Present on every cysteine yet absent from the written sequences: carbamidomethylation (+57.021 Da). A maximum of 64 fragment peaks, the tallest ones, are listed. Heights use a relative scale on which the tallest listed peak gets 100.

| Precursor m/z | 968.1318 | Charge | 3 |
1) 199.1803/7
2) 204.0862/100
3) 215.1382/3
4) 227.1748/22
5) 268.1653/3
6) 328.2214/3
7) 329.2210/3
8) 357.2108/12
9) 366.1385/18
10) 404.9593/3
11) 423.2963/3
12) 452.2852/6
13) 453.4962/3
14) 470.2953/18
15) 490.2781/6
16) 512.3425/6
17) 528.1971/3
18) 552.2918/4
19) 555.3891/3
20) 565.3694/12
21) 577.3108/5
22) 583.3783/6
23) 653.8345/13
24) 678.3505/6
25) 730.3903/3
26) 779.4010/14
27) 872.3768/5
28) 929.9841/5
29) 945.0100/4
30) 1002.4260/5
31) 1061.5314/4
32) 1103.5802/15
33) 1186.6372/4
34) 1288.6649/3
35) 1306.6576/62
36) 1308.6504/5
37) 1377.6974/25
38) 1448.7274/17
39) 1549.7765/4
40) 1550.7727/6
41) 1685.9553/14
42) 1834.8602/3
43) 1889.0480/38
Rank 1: LLLTAAPN[Glycan:HexNAc2Hex5]LTTSPAFR
Probability: 90%
Not ruled out: n/a
Precursor error: -0.2 ppm | Bond coverage: 7 of 15 | Protein's organism: Mus musculus | Precursor neutral mass: 2901.374 Da
Peak assignments: a2 at 199.1803 | HexNAc at 204.0862 | internal-LT at 215.1382 | b2 at 227.1748 | internal-LLT at 328.2214 | internal-LTAA at 357.2108 | HexHexNAc at 366.1385 | b4-H2O at 423.2963 | y4 at 490.2781 | b5 at 512.3425 | Hex2HexNAc at 528.1971 | y10²⁺ at 552.2918 | b6-H2O at 565.3694 | y5 at 577.3108 | b6 at 583.3783 | y6 at 678.3505 | y14²⁺ at 730.3903 | y7 at 779.4010 | Y1²⁺ at 945.0100 | y10 at 1103.5802 | Y0 at 1685.9553 | Y1 at 1889.0480

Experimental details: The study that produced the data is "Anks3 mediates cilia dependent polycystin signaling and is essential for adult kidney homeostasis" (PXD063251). The origin of the sample is Mus musculus. Experimental condition: strain: Pkd1 flox/flox; Pax8rtTA; TetOCre; material: primary kidney cell culture; extract: anti-Anks3 immunoprecipitate, 75 kDa gel band. Peptides were produced with trypsin as the protease. MS/MS acquired on Q Exactive Plus.